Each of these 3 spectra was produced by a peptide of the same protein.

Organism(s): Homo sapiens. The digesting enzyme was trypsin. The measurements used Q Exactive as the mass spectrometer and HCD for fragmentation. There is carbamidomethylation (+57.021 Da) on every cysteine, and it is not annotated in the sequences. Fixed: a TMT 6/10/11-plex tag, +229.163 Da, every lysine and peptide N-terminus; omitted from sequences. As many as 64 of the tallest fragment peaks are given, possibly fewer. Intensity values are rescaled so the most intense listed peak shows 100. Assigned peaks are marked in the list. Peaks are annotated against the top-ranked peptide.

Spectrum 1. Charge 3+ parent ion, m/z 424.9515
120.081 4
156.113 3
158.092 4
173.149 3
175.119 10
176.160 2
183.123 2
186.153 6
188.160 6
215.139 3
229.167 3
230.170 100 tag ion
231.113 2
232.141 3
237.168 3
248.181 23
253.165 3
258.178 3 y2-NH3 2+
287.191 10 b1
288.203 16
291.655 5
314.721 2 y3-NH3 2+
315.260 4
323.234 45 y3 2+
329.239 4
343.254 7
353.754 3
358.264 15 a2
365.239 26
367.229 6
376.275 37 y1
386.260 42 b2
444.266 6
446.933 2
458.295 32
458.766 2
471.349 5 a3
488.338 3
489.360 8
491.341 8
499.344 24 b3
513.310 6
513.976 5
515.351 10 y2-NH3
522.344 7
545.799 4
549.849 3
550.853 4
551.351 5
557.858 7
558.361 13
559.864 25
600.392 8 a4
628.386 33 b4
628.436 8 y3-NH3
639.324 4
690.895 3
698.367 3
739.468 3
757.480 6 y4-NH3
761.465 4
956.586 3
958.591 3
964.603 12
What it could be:
- GVIELRK (confidence 0.95)

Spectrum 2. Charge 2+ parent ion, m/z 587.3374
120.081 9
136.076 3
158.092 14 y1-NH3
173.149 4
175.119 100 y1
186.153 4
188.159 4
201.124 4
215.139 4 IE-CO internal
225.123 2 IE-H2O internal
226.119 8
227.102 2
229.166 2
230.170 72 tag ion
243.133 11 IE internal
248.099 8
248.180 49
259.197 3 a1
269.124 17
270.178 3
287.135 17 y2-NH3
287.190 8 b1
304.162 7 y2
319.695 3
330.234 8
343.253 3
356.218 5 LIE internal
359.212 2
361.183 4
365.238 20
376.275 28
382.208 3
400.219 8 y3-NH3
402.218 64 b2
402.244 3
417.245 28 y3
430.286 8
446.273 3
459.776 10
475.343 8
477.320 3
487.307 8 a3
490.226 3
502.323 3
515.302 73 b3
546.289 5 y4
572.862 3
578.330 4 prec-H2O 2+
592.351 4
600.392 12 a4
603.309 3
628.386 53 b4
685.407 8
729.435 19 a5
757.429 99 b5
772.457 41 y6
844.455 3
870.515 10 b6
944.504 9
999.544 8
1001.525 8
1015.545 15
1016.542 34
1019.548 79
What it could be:
- GDLIEIER (confidence 0.99)

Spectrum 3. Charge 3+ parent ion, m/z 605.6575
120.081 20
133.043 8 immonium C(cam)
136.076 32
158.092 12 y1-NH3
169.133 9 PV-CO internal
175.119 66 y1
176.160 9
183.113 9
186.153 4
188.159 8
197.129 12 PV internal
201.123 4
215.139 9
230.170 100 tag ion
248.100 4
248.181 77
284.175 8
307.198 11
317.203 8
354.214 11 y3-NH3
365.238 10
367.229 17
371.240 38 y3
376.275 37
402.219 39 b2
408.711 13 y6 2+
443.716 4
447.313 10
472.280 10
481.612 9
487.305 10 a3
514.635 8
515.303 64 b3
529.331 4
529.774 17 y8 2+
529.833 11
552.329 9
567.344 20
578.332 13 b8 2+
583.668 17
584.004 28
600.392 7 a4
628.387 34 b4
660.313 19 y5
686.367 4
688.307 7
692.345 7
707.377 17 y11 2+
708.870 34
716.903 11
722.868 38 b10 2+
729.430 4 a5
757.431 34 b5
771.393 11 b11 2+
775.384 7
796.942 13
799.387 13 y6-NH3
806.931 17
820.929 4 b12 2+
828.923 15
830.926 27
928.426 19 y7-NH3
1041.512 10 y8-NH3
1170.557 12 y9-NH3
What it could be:
- GDLIEIERCEPVR (confidence 0.99)

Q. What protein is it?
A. Interferon-induced protein 44 (IFI44, Q8TCB0).

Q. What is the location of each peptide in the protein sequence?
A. GVIELRK (162-168), GDLIEIER (357-364), GDLIEIERCEPVR (357-369).

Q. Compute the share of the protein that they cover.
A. Residues covered: 20; residues in the protein: 444; coverage: 5%.